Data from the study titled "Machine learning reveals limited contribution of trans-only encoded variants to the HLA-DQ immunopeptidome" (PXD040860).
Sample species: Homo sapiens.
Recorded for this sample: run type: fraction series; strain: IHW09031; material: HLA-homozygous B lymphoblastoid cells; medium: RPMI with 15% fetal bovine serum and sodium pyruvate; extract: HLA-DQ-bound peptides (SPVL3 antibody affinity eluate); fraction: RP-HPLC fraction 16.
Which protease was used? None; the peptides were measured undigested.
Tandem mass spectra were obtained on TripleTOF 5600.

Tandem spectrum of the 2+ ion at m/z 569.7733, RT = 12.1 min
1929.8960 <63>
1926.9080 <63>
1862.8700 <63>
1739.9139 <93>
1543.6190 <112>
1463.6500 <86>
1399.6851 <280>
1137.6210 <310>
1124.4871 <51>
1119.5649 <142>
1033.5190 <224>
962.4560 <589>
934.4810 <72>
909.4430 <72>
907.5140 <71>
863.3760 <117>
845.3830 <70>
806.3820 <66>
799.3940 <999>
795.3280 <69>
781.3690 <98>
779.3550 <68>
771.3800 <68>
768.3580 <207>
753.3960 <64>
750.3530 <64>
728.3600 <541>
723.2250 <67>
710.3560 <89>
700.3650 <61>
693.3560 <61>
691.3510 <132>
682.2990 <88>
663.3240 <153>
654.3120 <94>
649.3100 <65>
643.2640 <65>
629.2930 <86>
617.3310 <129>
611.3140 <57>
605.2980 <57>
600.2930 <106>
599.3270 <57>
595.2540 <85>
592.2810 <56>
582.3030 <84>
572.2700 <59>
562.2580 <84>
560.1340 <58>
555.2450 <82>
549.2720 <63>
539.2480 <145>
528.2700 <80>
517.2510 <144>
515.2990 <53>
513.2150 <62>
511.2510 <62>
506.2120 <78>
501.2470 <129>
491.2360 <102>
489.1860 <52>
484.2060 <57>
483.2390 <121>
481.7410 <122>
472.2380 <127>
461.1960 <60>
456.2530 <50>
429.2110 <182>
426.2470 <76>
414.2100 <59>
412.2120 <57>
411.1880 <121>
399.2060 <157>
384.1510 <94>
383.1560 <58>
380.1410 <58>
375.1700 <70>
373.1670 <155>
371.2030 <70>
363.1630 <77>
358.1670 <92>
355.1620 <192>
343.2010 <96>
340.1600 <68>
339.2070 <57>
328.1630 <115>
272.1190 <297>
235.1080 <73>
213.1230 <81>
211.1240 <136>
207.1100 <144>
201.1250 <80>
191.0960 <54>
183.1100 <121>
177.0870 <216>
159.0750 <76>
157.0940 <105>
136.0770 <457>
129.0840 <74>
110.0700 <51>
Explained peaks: 177.0870 y2; 340.1600 y3; 411.1880 y4; 539.2480 y5; 768.3580 y8; 157.0940 b2; 272.1190 b3; 371.2030 b4; 472.2380 b5; 600.2930 b7; 728.3600 b8; 799.3940 b9; 962.4560 b10; 1033.5190 b11; 159.0750 y2-H2O; 592.2810 y6-H2O; 649.3100 y7-H2O; 750.3530 y8-H2O; 511.2510 b6-H2O; 582.3030 b7-H2O; 710.3560 b8-H2O; 781.3690 b9-H2O; 343.2010 a4; 700.3650 a8; 183.1100 int(VT-H2O); 201.1250 int(VT); 207.1100 int(AY-CO); 235.1080 int(AY); 328.1630 int(GAQA); 358.1670 int(TGAQ); 363.1630 int(QAY); 373.1670 int(GDVT); 136.0770 Y immonium
Rank 1: VGDVTGAQAYAS, confident
Theoretical neutral mass: 1137.5302 Da | Intensity explained: 49% | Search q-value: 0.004